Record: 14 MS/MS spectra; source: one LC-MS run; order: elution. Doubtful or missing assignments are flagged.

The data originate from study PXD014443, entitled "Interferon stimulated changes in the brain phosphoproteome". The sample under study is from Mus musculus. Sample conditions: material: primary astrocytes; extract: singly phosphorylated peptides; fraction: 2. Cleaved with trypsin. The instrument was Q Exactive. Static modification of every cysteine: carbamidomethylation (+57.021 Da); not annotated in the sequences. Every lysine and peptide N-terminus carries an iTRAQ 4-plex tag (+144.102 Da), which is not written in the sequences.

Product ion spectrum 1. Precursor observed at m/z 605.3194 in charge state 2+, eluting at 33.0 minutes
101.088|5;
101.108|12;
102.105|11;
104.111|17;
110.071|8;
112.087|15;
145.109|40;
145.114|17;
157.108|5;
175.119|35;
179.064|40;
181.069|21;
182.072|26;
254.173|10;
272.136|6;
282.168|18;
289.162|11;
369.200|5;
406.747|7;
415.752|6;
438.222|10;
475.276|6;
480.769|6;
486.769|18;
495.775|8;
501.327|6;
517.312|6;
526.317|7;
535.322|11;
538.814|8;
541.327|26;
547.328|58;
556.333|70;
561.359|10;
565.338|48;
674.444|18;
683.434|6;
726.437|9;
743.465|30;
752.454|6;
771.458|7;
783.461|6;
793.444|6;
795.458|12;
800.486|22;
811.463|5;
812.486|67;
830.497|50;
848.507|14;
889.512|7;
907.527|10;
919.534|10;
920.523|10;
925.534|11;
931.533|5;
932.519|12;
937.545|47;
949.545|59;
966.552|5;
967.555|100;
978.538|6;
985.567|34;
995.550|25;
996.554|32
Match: HSS[Phospho]LKNR (0.99)
Error: -2.3 ppm | Explained intensity: 32% | Measured neutral mass: 1208.624 Da
Peak annotations:
175.12  y1
289.16  y2
561.36  y3
674.44  y4
282.17  b1
369.20  b2
157.11  y1-H2O
272.14  y2-NH3
743.47  y5-H3PO4
830.50  y6-H3PO4
415.75  y6-H3PO4^2+
438.22  b3-H3PO4
937.55  b6-H3PO4
254.17  a1
556.33  p-H3PO4^2+
110.07  imm. H
112.09  imm. R-NH3
145.11  tag ion

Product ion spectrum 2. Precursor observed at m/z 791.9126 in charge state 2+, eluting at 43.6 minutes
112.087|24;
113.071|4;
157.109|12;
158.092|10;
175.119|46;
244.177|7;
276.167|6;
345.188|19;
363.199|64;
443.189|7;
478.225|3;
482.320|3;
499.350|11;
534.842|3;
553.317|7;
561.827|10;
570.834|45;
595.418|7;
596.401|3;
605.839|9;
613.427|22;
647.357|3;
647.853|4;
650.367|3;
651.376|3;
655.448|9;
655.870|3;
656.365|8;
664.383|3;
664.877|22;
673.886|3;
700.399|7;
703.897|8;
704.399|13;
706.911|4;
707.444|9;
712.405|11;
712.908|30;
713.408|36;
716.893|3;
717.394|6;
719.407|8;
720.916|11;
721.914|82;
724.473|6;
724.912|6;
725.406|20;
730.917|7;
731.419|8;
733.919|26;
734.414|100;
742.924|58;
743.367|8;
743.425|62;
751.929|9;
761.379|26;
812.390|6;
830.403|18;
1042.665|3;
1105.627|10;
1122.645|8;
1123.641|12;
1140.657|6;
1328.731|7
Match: VVRRS[Phospho]PSVDSTR (0.98)
Error: -0.2 ppm | Explained intensity: 40% | Measured neutral mass: 1581.811 Da
Peak annotations:
175.12  y1
276.17  y2
363.20  y3
478.23  y4
761.38  y7
244.18  b1
499.35  b3
655.45  b4
157.11  y1-H2O
158.09  y1-NH3
345.19  y3-H2O
743.37  y7-H2O
830.40  y8-H3PO4
482.32  b3-NH3
724.47  b5-H3PO4
1122.65  b9-H3PO4
561.83  b9-H3PO4^2+
655.87  b11-H3PO4^2+
742.92  p-H3PO4^2+
112.09  imm. R-NH3
743.43  p-H3PO4^2+ isotope

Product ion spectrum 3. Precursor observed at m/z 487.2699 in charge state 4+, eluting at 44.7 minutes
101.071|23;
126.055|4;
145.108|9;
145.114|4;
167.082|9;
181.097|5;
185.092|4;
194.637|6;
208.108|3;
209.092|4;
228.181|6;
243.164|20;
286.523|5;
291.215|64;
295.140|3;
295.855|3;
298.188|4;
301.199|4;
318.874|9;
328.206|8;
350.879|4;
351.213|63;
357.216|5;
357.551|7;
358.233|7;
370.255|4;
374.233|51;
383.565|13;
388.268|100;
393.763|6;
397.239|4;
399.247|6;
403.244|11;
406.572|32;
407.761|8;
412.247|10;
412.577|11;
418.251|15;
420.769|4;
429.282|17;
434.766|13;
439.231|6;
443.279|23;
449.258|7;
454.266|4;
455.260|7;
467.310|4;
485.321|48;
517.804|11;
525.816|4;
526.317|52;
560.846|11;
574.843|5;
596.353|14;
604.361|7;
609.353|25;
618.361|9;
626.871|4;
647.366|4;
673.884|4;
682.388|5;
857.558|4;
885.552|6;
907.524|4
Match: GRPSKAPS[Phospho]PSQPPK (0.99)
Error: -0.4 ppm | Explained intensity: 52% | Measured neutral mass: 1945.050 Da
Peak annotations:
291.22  y1
388.27  y2
194.64  y2^2+
485.32  y3
243.16  y3^2+
358.23  b2
407.76  b5^2+
885.55  b6
443.28  b6^2+
295.86  b6^3+
328.21  b7^3+
370.26  y2-H2O
467.31  y3-H2O
596.35  y4-NH3
399.25  b5-NH3^2+
434.77  b6-NH3^2+
526.32  b8-H3PO4^2+
574.84  b9-H3PO4^2+
618.36  b10-H3PO4^2+
857.56  a6
167.08  int PS-H2O
185.09  int PS
101.07  imm. Q
145.11  tag ion

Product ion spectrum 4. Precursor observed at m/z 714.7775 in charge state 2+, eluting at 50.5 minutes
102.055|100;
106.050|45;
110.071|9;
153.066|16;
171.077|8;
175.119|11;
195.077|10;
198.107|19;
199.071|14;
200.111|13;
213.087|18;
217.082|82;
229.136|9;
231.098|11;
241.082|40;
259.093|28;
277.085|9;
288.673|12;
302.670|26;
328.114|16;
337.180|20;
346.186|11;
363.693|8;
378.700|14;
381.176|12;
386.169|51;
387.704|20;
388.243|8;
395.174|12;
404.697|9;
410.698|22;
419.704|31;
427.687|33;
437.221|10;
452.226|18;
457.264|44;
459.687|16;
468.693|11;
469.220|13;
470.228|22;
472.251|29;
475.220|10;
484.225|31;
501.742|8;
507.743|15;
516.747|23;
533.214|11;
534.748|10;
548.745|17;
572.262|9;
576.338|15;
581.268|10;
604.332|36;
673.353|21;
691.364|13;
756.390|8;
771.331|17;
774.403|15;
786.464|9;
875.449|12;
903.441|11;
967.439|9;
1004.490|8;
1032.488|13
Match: RSS[Phospho]FSM[Oxidation]EEES (0.95)
Error: +0.5 ppm | Explained intensity: 44% | Measured neutral mass: 1427.540 Da
Peak annotations:
106.05  y1
388.24  b2
395.17  b5^2+
468.69  b6^2+
533.21  b7^2+
217.08  y2-H2O
457.26  b3-H3PO4
604.33  b4-H3PO4
691.36  b5-H3PO4
771.33  b5-H2O
346.19  b5-H3PO4^2+
386.17  b5-H2O^2+
419.70  b6-H3PO4^2+
459.69  b6-H2O^2+
967.44  b7-H3PO4
484.23  b7-H3PO4^2+
548.75  b8-H3PO4^2+
102.06  imm. E

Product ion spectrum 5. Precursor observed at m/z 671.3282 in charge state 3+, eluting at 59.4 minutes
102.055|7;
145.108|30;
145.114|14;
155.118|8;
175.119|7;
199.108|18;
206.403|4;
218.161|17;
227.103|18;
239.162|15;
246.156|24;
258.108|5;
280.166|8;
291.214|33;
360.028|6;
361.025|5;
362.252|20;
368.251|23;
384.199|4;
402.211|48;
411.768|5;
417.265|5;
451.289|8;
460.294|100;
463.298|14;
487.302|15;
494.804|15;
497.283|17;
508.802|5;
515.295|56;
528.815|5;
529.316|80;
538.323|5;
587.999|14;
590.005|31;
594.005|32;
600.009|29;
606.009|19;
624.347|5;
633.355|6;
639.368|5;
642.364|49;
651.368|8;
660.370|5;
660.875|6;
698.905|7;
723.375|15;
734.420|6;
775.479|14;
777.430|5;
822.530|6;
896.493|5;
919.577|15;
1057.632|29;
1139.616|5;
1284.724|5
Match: TSS[Phospho]LPESS[Phospho]PSKTAK (0.70); TS[Phospho]SLPESS[Phospho]PSKTAK (0.25)
These differ only in where the modification sits.
Measured neutral mass: 2010.963 Da
Peak annotations, taking the likeliest candidate:
291.21  y1
362.25  y2
463.30  y3
368.25  y4^2+
822.53  y5
411.77  y5^2+
919.58  y6
460.29  y6^2+
246.16  b1
451.29  y6-H2O^2+
494.80  y7-H3PO4^2+
538.32  y8-H3PO4^2+
651.37  y10-H3PO4^2+
402.21  b3-H3PO4
515.30  b4-H3PO4
218.16  a1
199.11  int PE-CO
227.10  int PE
102.06  imm. E
145.11  tag ion

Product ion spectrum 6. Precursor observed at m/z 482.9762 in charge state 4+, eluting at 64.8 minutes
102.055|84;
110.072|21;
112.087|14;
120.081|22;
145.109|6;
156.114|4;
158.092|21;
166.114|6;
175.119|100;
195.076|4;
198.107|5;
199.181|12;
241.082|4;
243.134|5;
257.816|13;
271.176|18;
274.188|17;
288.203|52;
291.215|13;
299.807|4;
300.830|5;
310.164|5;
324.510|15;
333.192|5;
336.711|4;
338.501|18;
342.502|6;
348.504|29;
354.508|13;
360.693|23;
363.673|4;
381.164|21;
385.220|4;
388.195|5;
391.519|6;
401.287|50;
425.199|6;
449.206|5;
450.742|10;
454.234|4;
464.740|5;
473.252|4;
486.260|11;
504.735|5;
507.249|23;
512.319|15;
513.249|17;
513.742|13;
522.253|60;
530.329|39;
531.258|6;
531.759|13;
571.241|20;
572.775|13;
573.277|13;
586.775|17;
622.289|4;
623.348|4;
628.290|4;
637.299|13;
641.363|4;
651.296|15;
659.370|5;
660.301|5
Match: RS[Phospho]SGREEDEEELLR (0.50); RSS[Phospho]GREEDEEELLR (0.45)
These differ only in where the modification sits.
Measured neutral mass: 1927.876 Da
Peak annotations, taking the likeliest candidate:
175.12  y1
288.20  y2
401.29  y3
530.33  y4
659.37  y5
449.21  b6^2+
299.81  b6^3+
571.24  b8^2+
381.16  b8^3+
158.09  y1-NH3
271.18  y2-NH3
512.32  y4-H2O
641.36  y5-H2O
464.74  b7-H3PO4^2+
522.25  b8-H3PO4^2+
586.78  b9-H3PO4^2+
651.30  b10-H3PO4^2+
243.13  int EL
102.06  imm. E
112.09  imm. R-NH3
145.11  tag ion

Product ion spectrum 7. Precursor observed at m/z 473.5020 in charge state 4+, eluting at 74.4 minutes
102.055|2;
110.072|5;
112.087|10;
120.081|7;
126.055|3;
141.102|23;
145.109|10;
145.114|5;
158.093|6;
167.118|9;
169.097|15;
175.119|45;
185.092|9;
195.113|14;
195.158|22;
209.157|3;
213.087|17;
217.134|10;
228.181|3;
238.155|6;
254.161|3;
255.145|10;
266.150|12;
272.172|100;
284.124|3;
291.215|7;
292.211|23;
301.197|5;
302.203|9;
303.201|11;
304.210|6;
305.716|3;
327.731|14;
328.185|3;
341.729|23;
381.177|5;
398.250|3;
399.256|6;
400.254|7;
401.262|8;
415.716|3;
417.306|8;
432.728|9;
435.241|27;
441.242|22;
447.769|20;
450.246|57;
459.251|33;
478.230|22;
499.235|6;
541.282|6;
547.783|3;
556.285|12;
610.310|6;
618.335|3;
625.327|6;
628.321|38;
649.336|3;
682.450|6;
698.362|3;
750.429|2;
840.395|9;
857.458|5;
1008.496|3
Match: KPPAPDPFARSS[Phospho]PR (0.85); KPPAPDPFARS[Phospho]SPR (0.05)
These differ only in where the modification sits.
Error: +1.7 ppm | Explained intensity: 47% | Measured neutral mass: 1889.979 Da
Peak annotations, taking the likeliest candidate:
175.12  y1
272.17  y2
499.24  y8^2+
417.31  b1
209.16  b1^2+
682.45  b4
341.73  b4^2+
447.77  b6^2+
158.09  y1-NH3
254.16  y2-H2O
255.15  y2-NH3
328.19  y6-H3PO4^2+
450.25  y8-H3PO4^2+
556.29  y10-H3PO4^2+
266.15  int PPA
284.12  int APD
381.18  int PAPD
478.23  int PPAPD
112.09  imm. R-NH3
120.08  imm. F
145.11  tag ion

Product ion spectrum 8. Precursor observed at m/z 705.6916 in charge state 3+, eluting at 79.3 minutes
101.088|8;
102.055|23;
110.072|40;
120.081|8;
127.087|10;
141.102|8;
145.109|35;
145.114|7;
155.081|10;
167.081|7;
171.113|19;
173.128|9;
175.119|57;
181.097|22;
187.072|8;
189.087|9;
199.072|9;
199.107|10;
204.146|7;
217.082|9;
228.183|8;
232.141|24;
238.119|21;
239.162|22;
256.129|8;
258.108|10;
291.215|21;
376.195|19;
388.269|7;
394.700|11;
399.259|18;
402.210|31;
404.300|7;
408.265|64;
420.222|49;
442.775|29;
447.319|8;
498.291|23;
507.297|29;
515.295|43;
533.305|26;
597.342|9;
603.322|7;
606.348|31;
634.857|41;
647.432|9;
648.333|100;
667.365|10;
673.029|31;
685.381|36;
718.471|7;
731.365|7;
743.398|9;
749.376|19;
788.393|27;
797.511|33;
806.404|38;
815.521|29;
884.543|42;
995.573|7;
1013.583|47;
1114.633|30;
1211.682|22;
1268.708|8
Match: STSIDTGPTES[Phospho]PASLKR (0.99)
Error: +1.4 ppm | Explained intensity: 81% | Measured neutral mass: 2114.053 Da
Peak annotations:
175.12  y1
447.32  y2
647.43  y4
718.47  y5
815.52  y6
408.27  y6^2+
232.14  b1
420.22  b3
533.31  b4
648.33  b5
749.38  b6
806.40  b7
797.51  y6-H2O
399.26  y6-H2O^2+
884.54  y7-H3PO4
442.78  y7-H3PO4^2+
1013.58  y8-H3PO4
507.30  y8-H3PO4^2+
1114.63  y9-H3PO4
1211.68  y10-H3PO4
606.35  y10-H3PO4^2+
1268.71  y11-H3PO4
634.86  y11-H3PO4^2+
685.38  y12-H3PO4^2+
402.21  b3-H2O
515.30  b4-H2O
731.37  b6-H2O
788.39  b7-H2O
204.15  a1
673.03  p-H3PO4^3+
127.09  int GP-CO
155.08  int GP
171.11  int PT-CO
181.10  int PT-H2O
189.09  int TS
199.07  int DT-H2O
199.11  int PT
217.08  int DT
238.12  int TGP-H2O
256.13  int TGP
102.06  imm. E
145.11  tag ion

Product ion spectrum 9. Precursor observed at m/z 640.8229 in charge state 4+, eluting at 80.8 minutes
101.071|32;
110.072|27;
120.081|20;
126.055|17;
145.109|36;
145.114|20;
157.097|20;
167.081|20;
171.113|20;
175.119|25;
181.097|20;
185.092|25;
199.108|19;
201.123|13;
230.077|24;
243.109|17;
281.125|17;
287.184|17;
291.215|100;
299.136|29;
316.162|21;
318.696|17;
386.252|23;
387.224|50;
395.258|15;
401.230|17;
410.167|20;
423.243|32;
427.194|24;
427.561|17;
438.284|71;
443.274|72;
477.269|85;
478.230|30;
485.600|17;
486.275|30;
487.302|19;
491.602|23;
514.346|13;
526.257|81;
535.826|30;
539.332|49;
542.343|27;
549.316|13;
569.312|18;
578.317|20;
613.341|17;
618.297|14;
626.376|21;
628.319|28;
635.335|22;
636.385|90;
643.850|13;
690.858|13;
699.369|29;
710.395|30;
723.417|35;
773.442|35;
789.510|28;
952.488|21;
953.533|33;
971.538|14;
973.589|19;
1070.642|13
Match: EKTGS[Phospho]PTPSNQLNDSPTFK (0.85); EKT[Phospho]GSPTPSNQLNDSPTFK (0.10)
These differ only in where the modification sits.
Error: +1.6 ppm | Explained intensity: 46% | Measured neutral mass: 2559.262 Da
Peak annotations, taking the likeliest candidate:
291.22  y1
438.28  y2
539.33  y3
636.39  y4
318.70  y4^2+
723.42  y5
952.49  y7
773.44  b5-H3PO4
387.22  b5-H3PO4^2+
971.54  b7-H3PO4
486.28  b7-H3PO4^2+
526.26  b7-H2O^2+
578.32  b9-H3PO4^2+
618.30  b9-H2O^2+
635.34  b10-H3PO4^2+
699.37  b11-H3PO4^2+
281.13  int PSN-H2O
299.14  int PSN
427.19  int PSNQ
101.07  imm. Q
120.08  imm. F
145.11  tag ion

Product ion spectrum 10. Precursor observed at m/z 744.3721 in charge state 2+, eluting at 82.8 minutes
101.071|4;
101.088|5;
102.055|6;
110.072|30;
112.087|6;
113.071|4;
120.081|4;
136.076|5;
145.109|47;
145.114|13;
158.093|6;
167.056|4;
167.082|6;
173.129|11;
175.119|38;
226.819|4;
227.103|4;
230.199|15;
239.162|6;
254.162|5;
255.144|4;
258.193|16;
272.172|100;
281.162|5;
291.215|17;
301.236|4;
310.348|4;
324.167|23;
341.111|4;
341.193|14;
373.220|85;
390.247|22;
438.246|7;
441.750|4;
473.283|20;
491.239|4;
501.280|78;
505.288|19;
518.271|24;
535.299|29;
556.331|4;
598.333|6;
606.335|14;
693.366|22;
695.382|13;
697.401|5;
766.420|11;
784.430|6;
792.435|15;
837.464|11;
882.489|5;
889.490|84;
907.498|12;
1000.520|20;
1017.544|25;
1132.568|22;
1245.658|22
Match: LDQPVSAPPS[Phospho]PR (0.99)
Error: -0.4 ppm | Explained intensity: 71% | Measured neutral mass: 1486.730 Da
Peak annotations:
175.12  y1
272.17  y2
258.19  b1
373.22  b2
501.28  b3
598.33  b4
697.40  b5
784.43  b6
158.09  y1-NH3
254.16  y2-H2O
255.14  y2-NH3
341.19  y3-H3PO4
438.25  y4-H3PO4
535.30  y5-H3PO4
606.34  y6-H3PO4
693.37  y7-H3PO4
792.44  y8-H3PO4
889.49  y9-H3PO4
1017.54  y10-H3PO4
1132.57  y11-H3PO4
766.42  b6-H2O
837.46  b7-H2O
230.20  a1
473.28  a3
695.38  p-H3PO4^2+
101.07  imm. Q
112.09  imm. R-NH3
145.11  tag ion

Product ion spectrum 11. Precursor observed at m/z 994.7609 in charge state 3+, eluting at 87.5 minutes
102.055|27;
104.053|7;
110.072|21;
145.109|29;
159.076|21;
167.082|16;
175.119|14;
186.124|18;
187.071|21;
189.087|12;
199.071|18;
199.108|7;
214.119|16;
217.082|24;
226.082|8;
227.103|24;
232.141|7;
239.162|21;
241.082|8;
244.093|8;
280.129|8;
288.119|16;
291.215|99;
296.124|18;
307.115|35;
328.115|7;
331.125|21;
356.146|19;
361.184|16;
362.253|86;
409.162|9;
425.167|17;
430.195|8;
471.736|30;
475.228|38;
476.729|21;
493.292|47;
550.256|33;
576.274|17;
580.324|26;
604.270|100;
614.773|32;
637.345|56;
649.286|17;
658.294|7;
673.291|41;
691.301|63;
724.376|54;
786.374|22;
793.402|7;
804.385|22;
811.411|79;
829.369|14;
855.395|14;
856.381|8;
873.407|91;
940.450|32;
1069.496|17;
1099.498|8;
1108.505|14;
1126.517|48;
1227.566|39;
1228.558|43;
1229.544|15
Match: SENESLS[Phospho]PEESENVTGEESSGSMAK (0.99)
Error: +1.1 ppm | Explained intensity: 77% | Measured neutral mass: 2981.261 Da
Peak annotations:
291.22  y1
362.25  y2
493.29  y3
580.32  y4
637.35  y5
724.38  y6
811.41  y7
940.45  y8
1069.50  y9
1126.52  y10
1227.57  y11
232.14  b1
361.18  b2
475.23  b3
604.27  b4
691.30  b5
804.39  b6
793.40  y7-H2O
1108.51  y10-H2O
673.29  b5-H2O
786.37  b6-H2O
873.41  b7-H3PO4
1099.50  b9-H3PO4
576.27  a4
159.08  int TG
186.12  int NV-CO
187.07  int GE
189.09  int ES-CO
199.07  int ES-H2O
199.11  int PE-CO
214.12  int NV
217.08  int ES
226.08  int EN-H2O
227.10  int PE
244.09  int EN
288.12  int TGE
331.13  int NES
356.15  int PEE
430.20  int SENV
102.06  imm. E
104.05  imm. M
145.11  tag ion

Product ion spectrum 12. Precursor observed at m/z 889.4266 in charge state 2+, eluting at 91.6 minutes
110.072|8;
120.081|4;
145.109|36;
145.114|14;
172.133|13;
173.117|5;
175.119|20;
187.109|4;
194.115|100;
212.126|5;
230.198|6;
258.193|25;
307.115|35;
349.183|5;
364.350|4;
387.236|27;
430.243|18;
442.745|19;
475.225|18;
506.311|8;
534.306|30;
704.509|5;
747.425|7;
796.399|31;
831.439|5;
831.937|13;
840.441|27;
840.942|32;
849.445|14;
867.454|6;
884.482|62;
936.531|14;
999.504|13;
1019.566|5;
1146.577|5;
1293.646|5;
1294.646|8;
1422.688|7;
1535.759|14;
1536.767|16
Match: LEFFDHKGS[Phospho]SSR (0.90)
Error: -3.0 ppm | Explained intensity: 58% | Measured neutral mass: 1776.839 Da
Peak annotations:
175.12  y1
349.18  y3
258.19  b1
387.24  b2
534.31  b3
796.40  b5
475.23  y5-H3PO4
747.43  y6-H3PO4
884.48  y7-H3PO4
442.75  y7-H3PO4^2+
999.50  y8-H3PO4
1146.58  y9-H3PO4
1293.65  y10-H3PO4
1422.69  y11-H3PO4
230.20  a1
506.31  a3
840.44  p-H3PO4^2+
110.07  imm. H
120.08  imm. F
145.11  tag ion
840.94  p-H3PO4^2+ isotope
1294.65  y10-H3PO4 isotope

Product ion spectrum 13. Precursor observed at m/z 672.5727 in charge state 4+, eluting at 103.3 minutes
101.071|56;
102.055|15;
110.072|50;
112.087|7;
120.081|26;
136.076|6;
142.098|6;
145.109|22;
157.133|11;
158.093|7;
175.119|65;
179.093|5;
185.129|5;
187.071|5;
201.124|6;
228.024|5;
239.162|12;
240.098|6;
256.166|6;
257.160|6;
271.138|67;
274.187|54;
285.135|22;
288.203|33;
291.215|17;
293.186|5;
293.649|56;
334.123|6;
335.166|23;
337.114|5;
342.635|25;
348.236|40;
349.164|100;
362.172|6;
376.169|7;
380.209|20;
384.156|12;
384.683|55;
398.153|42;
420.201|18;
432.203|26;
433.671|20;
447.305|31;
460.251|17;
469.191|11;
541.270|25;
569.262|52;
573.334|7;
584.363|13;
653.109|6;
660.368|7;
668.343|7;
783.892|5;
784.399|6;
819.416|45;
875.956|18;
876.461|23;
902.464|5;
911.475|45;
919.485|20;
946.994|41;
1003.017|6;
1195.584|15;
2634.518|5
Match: S[Phospho]MSHQAAIASQRFEGTTSLGEVR (0.75); SMS[Phospho]HQAAIASQRFEGTTSLGEVR (0.20)
These differ only in where the modification sits.
Measured neutral mass: 2686.262 Da
Peak annotations, taking the likeliest candidate:
175.12  y1
274.19  y2
460.25  y4
573.33  y5
660.37  y6
919.49  y9
783.89  y14^2+
819.42  y15^2+
875.96  y16^2+
911.48  y17^2+
946.99  y18^2+
334.12  b4^2+
398.15  b5^2+
433.67  b6^2+
469.19  b7^2+
158.09  y1-NH3
257.16  y2-NH3
902.46  y9-NH3
432.20  b3-H3PO4
569.26  b4-H3PO4
285.14  b4-H3PO4^2+
349.16  b5-H3PO4^2+
384.68  b6-H3PO4^2+
420.20  b7-H3PO4^2+
157.13  int AI-CO
185.13  int AI
187.07  int EG
201.12  int SL
256.17  int AAI
271.14  int QAA
101.07  imm. Q
102.06  imm. E
110.07  imm. H
112.09  imm. R-NH3
120.08  imm. F
145.11  tag ion
784.40  y14^2+ isotope
876.46  y16^2+ isotope

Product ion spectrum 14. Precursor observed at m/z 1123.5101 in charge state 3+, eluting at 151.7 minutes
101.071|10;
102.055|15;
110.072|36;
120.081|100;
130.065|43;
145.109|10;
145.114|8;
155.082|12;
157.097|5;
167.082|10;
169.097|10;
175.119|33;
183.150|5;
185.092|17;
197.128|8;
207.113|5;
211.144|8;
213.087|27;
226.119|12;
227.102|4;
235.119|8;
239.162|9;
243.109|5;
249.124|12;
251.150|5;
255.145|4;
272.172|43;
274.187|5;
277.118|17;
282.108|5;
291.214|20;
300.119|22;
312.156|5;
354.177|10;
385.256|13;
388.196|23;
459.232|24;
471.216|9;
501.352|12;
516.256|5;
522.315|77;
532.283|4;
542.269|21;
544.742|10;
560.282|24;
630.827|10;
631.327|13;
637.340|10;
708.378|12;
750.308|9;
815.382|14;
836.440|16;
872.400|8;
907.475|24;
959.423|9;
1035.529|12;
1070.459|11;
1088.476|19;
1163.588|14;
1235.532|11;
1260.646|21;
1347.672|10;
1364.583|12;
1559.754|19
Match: GGEATWS[Phospho]GSEFEISFPDSPGAQAQADHLPR (0.70); GGEATWSGS[Phospho]EFEISFPDSPGAQAQADHLPR (0.25)
These differ only in where the modification sits.
Measured neutral mass: 3367.508 Da
Peak annotations, taking the likeliest candidate:
175.12  y1
272.17  y2
385.26  y3
522.32  y4
637.34  y5
708.38  y6
836.44  y7
907.48  y8
1035.53  y9
1163.59  y11
1260.65  y12
630.83  y12^2+
1347.67  y13
1559.75  y15
388.20  b3
459.23  b4
560.28  b5
255.15  y2-NH3
542.27  b5-H2O
815.38  b7-H3PO4
872.40  b8-H3PO4
1088.48  b10-H3PO4
1364.58  b12-H3PO4
532.28  a5
155.08  int PG
157.10  int SP-CO
167.08  int SP-H2O
183.15  int LP-CO
185.09  int SP
211.14  int LP
213.09  int PD
226.12  int PGA
249.12  int EF-CO
251.15  int HL
277.12  int EF
282.11  int PDS-H2O
300.12  int PDS
354.18  int PGAQ
101.07  imm. Q
102.06  imm. E
110.07  imm. H
120.08  imm. F
145.11  tag ion
631.33  y12^2+ isotope